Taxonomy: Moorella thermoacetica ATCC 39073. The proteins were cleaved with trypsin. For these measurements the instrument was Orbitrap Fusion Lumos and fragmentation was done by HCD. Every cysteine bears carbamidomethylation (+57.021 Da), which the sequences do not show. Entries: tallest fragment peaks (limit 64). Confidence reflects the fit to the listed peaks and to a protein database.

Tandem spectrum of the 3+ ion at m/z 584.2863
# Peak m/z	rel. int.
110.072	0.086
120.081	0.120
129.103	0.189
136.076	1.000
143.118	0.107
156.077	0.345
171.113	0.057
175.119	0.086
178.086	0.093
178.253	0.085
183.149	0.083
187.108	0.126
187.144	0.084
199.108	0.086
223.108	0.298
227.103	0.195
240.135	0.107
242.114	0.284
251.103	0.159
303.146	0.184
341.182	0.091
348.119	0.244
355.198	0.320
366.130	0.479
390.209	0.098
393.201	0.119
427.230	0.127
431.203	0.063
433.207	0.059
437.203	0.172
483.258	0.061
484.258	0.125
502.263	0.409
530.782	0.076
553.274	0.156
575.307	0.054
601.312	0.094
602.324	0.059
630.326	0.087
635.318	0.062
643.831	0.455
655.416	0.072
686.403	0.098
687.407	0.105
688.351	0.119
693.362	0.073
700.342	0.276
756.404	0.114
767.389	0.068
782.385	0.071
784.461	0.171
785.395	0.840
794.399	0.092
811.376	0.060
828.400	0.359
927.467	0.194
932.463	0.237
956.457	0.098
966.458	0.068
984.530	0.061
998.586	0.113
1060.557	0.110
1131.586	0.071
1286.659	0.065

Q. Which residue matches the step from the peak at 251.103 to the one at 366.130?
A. Gap of 115.027 observed, consistent with residue mass 115.027 for aspartate (D).

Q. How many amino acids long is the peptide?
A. Its length is 15 residues.

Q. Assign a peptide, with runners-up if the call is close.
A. YSDVPEKFPSVAQFH (prob. 99%)

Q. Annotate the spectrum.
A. {"y1": 156.077, "y2": 303.146, "y3": 431.203, "y5": 601.312, "y7": 785.395, "y7 2+": 393.201, "y8": 932.463, "y9": 1060.557, "y9 2+": 530.782, "y11": 1286.659, "y11 2+": 643.831, "y12 2+": 693.362, "y14 2+": 794.399, "b2": 251.103, "b3": 366.130, "b8": 966.458, "y7-H2O": 767.389, "y11-NH3 2+": 635.318, "b3-H2O": 348.119, "a2": 223.108, "internal-VA-CO": 143.118, "internal-VA": 171.113, "internal-SV": 187.108, "internal-PE-CO": 199.108, "internal-PE": 227.103, "internal-PEK": 355.198, "internal-PSVAQ": 483.258, "internal-PEKF": 502.263, "internal-PSVAQF": 630.326, "immonium H": 110.072, "immonium F": 120.081, "immonium Y": 136.076}

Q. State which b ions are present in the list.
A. b2, b3 and b8.